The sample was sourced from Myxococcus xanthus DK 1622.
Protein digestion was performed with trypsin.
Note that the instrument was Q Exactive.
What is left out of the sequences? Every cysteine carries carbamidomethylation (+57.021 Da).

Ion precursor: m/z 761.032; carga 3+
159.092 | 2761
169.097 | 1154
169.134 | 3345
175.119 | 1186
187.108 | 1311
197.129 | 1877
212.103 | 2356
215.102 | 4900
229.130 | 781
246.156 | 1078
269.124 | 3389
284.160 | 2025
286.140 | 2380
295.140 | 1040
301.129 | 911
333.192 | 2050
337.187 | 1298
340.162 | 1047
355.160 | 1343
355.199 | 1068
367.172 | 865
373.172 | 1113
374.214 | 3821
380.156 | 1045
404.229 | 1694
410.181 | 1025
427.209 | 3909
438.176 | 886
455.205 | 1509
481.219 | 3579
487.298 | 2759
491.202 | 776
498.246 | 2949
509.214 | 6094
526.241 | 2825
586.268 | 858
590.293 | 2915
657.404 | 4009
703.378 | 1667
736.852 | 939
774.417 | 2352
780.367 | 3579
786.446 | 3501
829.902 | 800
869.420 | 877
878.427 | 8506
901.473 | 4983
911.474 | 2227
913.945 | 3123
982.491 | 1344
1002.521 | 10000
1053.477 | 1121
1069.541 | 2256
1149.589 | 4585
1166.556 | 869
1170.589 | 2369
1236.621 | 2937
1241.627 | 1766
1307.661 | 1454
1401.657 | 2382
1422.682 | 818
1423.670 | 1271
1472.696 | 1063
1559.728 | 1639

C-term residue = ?
K, lysine.

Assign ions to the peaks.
{"y2": 333.192, "y3": 404.229, "y5": 590.293, "y6": 703.378, "y7": 774.417, "y8": 911.474, "y10": 1069.541, "y11": 1170.589, "y12": 1241.627, "y13": 1401.657, "y14": 1472.696, "y14(2+)": 736.852, "y15": 1559.728, "y15(2+)": 780.367, "y16(2+)": 829.902, "y17(2+)": 878.427, "y18(2+)": 913.945, "b3": 269.124, "b4": 455.205, "b5": 526.241, "y17-18(2+)": 869.420, "b4-17": 438.176, "b5-17": 509.214, "a4": 427.209, "a5": 498.246, "internal-AP": 169.097, "internal-PV-28": 169.134, "internal-VS": 187.108, "internal-PV": 197.129, "internal-PN": 212.103, "internal-PVS": 284.160, "internal-NW": 301.129, "internal-APVS": 355.199, "internal-SAHA": 367.172, "internal-PVSACA": 586.268, "imm W": 159.092}

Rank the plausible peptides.
GPNWAPVSACATSAHAIGEAWK
Posterior probability: 0.99